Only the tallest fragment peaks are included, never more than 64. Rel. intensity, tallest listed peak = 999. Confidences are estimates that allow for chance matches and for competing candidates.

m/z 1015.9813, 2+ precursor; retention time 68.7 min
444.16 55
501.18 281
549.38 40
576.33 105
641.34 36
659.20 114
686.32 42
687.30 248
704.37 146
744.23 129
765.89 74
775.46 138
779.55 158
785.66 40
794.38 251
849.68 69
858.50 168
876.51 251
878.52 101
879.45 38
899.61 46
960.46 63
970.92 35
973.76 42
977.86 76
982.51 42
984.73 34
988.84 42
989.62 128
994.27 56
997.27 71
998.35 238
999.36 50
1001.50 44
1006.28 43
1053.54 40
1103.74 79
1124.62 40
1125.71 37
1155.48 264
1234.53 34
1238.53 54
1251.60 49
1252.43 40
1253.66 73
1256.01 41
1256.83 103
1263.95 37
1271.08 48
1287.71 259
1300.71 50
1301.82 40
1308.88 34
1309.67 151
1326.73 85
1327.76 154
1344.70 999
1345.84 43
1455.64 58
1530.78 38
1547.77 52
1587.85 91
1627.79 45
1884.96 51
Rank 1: FN[Ammonia-loss]AQGWGPSNLTAQGDSAVK
Est. probability: 60%
Next best: FNAQ[Ammonia-loss]GWGPSNLTAQGDSAVK (confidence 10%); something else (confidence 30%)
The fragments leave the site open.
Fragment ions, taking the likeliest candidate:
* 444.16 = b4
* 501.18 = b5
* 576.33 = y6
* 659.20 = a6
* 686.32 = y7-H2O
* 687.30 = b6
* 704.37 = y7
* 744.23 = b7
* 765.89 = y15++
* 775.46 = y8
* 794.38 = y16++
* 858.50 = y9-H2O or y17++
* 876.51 = y9
* 989.62 = y10
* 1103.74 = y11
* 1155.48 = b11
* 1238.53 = b12-H2O
* 1287.71 = y13
* 1309.67 = b13-H2O
* 1326.73 = y14-H2O
* 1327.76 = b13 or y14-NH3
* 1344.70 = y14
* 1345.84 = y14 isotope
* 1455.64 = b14
* 1530.78 = y15
* 1587.85 = y16
* 1627.79 = b16
* 1884.96 = b19

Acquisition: Conditions of this sample: medium: YCFA medium. Digestion was done with trypsin. Fragmented by CID. Low-resolution MS/MS; allow 0.5 m/z on fragment masses.